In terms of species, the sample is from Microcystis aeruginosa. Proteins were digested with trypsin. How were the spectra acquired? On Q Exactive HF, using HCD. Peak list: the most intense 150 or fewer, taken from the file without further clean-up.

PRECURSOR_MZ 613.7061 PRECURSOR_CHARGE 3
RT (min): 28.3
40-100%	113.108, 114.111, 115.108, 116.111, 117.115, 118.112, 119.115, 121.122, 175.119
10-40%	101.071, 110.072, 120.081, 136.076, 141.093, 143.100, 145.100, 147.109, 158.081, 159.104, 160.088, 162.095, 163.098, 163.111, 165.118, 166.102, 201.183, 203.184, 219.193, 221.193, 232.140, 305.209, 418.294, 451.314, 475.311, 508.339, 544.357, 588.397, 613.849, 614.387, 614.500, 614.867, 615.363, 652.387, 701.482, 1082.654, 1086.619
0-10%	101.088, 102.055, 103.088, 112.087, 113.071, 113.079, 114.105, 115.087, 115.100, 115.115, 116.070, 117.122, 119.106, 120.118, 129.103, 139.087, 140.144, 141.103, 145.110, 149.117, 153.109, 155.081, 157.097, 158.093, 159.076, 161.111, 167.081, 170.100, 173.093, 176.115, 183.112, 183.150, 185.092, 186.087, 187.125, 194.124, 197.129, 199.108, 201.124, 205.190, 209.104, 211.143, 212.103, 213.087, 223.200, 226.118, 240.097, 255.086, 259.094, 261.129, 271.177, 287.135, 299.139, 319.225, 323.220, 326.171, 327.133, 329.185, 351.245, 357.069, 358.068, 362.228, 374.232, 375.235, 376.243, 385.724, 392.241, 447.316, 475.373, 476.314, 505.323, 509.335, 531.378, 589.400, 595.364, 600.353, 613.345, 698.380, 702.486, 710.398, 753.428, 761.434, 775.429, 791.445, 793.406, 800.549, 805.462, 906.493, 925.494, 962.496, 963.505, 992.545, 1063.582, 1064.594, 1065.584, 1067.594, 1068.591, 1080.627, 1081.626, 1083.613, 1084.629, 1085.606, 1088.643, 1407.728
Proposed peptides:
  (+304.21)-GLILVTGQTGSGK(+304.21) (near certain)
PTMs: an iTRAQ 8-plex tag on the N-terminus and an iTRAQ 8-plex tag on K13; Mass error: -6.6 ppm; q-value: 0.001; Observed mass: 1838.096 Da
Peak annotations: 451.314 y1, 508.339 y2, 595.364 y3, 652.387 y4, 753.428 y5, 362.228 b1, 475.311 b2, 588.397 b3, 701.482 b4, 800.549 b5, 447.316 a2, 101.071 immonium Q, 305.209 tag ion, 113.108 reporter, 114.105 reporter, 114.111 reporter, 115.108 reporter, 115.115 reporter, 116.111 reporter, 117.115 reporter, 117.122 reporter, 118.112 reporter, 119.106 reporter, 119.115 reporter, 120.118 reporter, 121.122 reporter, 476.314 b2 isotope, 589.400 b3 isotope, 702.486 b4 isotope